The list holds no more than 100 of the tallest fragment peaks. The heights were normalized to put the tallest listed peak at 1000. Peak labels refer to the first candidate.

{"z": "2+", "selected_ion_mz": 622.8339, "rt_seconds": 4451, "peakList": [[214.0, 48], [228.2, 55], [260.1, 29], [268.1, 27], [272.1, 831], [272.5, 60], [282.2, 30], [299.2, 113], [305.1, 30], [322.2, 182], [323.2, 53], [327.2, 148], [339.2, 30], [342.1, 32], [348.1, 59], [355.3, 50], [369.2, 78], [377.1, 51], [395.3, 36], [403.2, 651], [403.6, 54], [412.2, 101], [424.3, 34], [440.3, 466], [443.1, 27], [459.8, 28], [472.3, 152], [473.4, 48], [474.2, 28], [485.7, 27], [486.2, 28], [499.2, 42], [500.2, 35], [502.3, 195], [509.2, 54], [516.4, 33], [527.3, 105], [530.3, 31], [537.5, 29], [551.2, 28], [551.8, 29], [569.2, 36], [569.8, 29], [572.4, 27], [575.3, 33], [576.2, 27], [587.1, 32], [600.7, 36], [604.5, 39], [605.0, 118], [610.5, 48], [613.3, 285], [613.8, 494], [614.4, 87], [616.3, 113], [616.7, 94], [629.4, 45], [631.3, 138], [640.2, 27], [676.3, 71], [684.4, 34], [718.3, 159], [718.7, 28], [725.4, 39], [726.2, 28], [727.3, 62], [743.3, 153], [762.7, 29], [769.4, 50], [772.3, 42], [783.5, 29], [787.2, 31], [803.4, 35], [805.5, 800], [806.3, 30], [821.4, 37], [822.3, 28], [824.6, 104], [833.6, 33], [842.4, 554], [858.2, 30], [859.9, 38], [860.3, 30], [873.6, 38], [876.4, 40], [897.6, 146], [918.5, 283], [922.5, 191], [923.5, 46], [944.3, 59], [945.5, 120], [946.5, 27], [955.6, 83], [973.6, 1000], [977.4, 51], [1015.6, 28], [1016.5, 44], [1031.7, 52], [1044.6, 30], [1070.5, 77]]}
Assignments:
* 973.6 = b10
* 272.1 = y2
* 805.5 = y7
* 403.2 = y3
* 842.4 = b9
* 613.8 = p-H2O^2
* 440.3 = b5
* 613.3 = y5-H2O
* 918.5 = y8
* 502.3 = y4
* 718.3 = y6
* 743.3 = b8
* 327.2 = b4
* 631.3 = y5
* 945.5 = a10
* 299.2 = a4
* 527.3 = b6
* 824.6 = b9-H2O
* 412.2 = a5
* 955.6 = b10-H2O
* 1070.5 = b11
* 509.2 = b6-H2O
* 214.0 = b3
* 725.4 = b8-H2O
* 806.3 = y7 isotope
ID: AAALLSSEVMPR
ID confidence: firm, 99%
Other possibilities: n/a
Mods: none
Explained intensity: 66%
Organism: Prymnesium parvum
Precursor neutral mass: 1243.653 Da

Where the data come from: Sample source (organism): Prymnesium parvum. Cleavage enzyme: trypsin. Tandem mass spectra were obtained on Orbitrap Fusion by means of CID fragmentation. Expect fragment mass errors of up to 0.5 m/z.